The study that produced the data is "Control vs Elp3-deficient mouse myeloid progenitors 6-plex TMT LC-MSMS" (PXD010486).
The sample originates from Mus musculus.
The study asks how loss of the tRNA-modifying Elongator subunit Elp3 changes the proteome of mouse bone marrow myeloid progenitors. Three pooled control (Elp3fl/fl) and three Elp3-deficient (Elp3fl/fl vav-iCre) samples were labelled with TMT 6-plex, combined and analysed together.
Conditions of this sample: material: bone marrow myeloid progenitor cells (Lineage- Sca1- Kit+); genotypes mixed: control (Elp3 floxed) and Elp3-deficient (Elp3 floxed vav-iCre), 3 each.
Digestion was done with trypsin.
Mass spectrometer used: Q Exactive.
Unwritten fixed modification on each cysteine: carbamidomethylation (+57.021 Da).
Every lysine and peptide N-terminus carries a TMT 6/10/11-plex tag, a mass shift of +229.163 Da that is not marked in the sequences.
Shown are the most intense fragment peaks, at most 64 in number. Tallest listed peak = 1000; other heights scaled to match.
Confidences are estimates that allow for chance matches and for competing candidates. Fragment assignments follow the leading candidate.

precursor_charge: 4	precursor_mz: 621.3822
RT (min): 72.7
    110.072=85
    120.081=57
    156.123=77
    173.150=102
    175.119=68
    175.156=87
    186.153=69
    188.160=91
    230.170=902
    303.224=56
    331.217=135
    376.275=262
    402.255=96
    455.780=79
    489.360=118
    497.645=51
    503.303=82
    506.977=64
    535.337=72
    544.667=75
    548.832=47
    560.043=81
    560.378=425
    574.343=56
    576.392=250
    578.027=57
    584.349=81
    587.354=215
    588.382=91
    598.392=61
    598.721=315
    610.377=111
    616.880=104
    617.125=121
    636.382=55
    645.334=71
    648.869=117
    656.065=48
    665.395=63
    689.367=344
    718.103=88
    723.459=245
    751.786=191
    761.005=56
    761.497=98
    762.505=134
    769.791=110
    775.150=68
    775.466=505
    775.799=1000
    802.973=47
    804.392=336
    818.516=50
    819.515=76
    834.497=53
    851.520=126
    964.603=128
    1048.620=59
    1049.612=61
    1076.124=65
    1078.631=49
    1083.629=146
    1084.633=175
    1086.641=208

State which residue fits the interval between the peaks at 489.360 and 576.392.
gap=87.032; residue=serine (S); residue mass=87.032

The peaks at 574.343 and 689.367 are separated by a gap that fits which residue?
The step is 115.024; aspartate (D) has residue mass 115.027 and matches it.

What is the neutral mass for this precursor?
From (m/z − 1.00728) × 4 we get 2481.500 Da.

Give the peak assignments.
y1 +K (376.275) | y2 +L (489.360) | y3 +S (576.392) | y4 +F (723.459) | y5 +Q (851.520) | y6 +L (964.603) | y8³⁺ +KK (560.378) | y9³⁺ +D (598.721) | y13³⁺ (718.103) | b1 +T (331.217) | b2 +A (402.255) | b3 +T (503.303) | b4 +A (574.343) | b5 +D (689.367) | b6 +D (804.392) | b8³⁺ +KK (506.977) | b9³⁺ +L (544.667) | b10³⁺ +Q (587.354) | b11³⁺ +F (636.382) | b12³⁺ +S (665.395) | y5-NH3 (834.497) | a1 (303.224) | parent-H2O⁴⁺ (616.880) | parent-NH3⁴⁺ (617.125) | F immonium (120.081) | intact tag (230.170)

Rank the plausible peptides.
TATADDKKLQFSLK 99%

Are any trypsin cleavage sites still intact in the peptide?
2, C-terminal to K7 and K8.

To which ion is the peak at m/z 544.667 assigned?
m/z: 544.667 | Ion: b9³⁺ | Description: the first 9 residues (TATADDKKL), charge 3+

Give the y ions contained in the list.
y1, y2, y3, y4, y5, y6, y8, y9 and y13.

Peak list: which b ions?
b1, b2, b3, b4, b5, b6, b8, b9, b10, b11 and b12.